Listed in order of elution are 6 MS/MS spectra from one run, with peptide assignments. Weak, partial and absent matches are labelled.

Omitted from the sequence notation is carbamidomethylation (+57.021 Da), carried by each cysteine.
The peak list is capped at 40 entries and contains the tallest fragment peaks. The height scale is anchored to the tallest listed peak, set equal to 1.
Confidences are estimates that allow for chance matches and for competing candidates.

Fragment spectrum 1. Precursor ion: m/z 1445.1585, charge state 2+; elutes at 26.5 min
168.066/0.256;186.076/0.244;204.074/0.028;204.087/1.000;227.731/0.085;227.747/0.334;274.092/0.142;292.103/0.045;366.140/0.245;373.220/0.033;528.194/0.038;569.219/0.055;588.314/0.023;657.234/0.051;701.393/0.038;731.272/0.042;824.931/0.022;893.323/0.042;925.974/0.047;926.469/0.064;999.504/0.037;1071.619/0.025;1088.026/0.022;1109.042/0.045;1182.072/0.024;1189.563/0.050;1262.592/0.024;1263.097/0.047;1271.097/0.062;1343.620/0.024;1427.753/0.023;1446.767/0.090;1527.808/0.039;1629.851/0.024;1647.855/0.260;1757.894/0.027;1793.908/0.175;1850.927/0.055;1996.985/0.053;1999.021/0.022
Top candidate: ANSTGTLVITNPTR with an N-glycan of about 1445 Da, composition not settled [0.90]
Fragment ions:
- HexNAc-2H2O, 168.07
- HexNAc-H2O, 186.08
- HexNAc, 204.09
- HexHexNAc, 366.14
- y3, 373.22
- Hex2HexNAc, 528.19
- y5, 588.31
- y6, 701.39
- Y2++, 925.97
- Y2++ isotope, 926.47
- y10, 1071.62
- Y4++, 1088.03
- Y1, 1647.86
- Y1+Fuc, 1793.91
- Y2, 1850.93
- Y2+Fuc, 1996.99

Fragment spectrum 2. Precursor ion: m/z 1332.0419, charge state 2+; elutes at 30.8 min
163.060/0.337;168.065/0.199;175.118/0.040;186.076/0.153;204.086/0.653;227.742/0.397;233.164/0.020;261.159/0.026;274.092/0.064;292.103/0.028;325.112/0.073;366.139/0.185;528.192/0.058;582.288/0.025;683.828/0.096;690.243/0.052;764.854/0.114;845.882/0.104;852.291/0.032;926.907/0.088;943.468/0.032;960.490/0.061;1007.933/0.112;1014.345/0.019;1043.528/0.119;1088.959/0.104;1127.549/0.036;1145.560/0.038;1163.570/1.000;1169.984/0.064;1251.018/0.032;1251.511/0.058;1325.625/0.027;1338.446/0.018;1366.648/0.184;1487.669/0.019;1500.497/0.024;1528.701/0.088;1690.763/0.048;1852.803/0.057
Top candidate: FLYNFTR, glycosylated (about 1703 Da of glycan, composition uncertain) [0.90]
Fragment ions:
- HexNAc-2H2O, 168.07
- y1, 175.12
- HexNAc-H2O, 186.08
- HexNAc, 204.09
- a2, 233.16
- b2, 261.16
- HexHexNAc, 366.14
- Hex2HexNAc, 528.19
- Y1++, 582.29
- Y2++, 683.83
- Y3++, 764.85
- Y4++, 845.88
- Y5++, 926.91
- Y0, 960.49
- Y1, 1163.57
- Y2, 1366.65
- Y3, 1528.70
- Y4, 1690.76
- Y5, 1852.80

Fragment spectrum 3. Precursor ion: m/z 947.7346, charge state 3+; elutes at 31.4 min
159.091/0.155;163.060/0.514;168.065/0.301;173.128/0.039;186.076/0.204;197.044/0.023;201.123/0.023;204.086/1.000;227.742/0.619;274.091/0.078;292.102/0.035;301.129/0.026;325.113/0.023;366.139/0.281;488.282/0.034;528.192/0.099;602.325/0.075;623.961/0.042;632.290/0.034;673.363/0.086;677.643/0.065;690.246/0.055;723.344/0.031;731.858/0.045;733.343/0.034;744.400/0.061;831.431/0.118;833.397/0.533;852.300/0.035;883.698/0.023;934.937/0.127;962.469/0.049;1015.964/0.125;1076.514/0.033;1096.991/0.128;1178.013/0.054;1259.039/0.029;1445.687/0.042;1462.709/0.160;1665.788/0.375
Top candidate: SLWNMSAANNNIK plus an N-glycan near 1378 Da; its composition is open [0.90]
Fragment ions:
- immonium W, 159.09
- HexNAc-2H2O, 168.07
- a2, 173.13
- HexNAc-H2O, 186.08
- b2, 201.12
- HexNAc, 204.09
- int(WN), 301.13
- HexHexNAc, 366.14
- y4, 488.28
- Hex2HexNAc, 528.19
- y5, 602.33
- b5, 632.29
- y6, 673.36
- Y3+++, 677.64
- Y0++, 731.86
- y7, 744.40
- y8, 831.43
- Y1++, 833.40
- Y2++, 934.94
- y9, 962.47
- Y3++, 1015.96
- y10, 1076.51
- Y4++, 1096.99
- Y5++, 1178.01
- Y0, 1462.71
- Y1, 1665.79

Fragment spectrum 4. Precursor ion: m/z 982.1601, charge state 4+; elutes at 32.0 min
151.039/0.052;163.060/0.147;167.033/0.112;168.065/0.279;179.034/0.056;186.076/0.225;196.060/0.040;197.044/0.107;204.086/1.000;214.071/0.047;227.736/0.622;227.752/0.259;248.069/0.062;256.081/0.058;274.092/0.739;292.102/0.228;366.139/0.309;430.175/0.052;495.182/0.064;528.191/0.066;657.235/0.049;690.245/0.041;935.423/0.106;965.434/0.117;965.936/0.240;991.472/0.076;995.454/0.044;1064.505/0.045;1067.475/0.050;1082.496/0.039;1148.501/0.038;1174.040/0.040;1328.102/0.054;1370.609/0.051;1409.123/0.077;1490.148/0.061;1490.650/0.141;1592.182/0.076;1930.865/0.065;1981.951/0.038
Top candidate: unassigned

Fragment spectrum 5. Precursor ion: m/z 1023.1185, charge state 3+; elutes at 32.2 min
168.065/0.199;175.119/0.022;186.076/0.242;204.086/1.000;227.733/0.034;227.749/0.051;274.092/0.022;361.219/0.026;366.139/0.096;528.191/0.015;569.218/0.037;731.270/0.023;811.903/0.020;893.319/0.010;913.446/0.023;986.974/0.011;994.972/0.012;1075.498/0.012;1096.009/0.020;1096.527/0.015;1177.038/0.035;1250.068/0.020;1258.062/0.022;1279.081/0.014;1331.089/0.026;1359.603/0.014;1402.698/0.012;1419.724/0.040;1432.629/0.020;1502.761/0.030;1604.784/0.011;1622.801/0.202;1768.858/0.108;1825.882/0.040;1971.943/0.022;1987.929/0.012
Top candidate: unidentified

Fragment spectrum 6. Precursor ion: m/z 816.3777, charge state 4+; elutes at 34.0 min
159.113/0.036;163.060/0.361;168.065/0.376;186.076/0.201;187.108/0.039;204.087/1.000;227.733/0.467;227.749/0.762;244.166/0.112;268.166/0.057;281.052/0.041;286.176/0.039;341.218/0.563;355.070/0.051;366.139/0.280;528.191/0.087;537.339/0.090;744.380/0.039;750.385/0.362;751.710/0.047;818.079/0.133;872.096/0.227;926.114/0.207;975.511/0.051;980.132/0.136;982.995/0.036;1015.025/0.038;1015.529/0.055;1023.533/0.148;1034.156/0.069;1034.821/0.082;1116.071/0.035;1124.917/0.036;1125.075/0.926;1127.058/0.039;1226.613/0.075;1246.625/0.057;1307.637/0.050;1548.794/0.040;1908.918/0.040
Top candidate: VSVVN(+1216.42)STLAEAHWDPVPPK [0.90]
Molecular formula: C139H220N26O63
Calculated monoisotopic mass: 3261.4811 Da
Precursor error: +0.2 ppm
Cleavages seen: 7 of 18
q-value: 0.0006
Fragment ions:
- a2, 159.11
- HexNAc-2H2O, 168.07
- HexNAc-H2O, 186.08
- b2, 187.11
- HexNAc, 204.09
- y2, 244.17
- b3-H2O, 268.17
- b3, 286.18
- y3, 341.22
- HexHexNAc, 366.14
- Hex2HexNAc, 528.19
- y5, 537.34
- Y1+++, 750.39
- Y2+++, 818.08
- Y3+++, 872.10
- Y4+++, 926.11
- y8, 975.51
- Y5+++, 980.13
- Y0++, 1023.53
- Y1++, 1125.08
- Y2++, 1226.61
- y11, 1246.63
- Y3++, 1307.64

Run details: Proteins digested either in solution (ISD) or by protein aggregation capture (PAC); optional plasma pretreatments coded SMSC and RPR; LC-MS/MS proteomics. Proteolysis: trypsin. Fragmentation = HCD.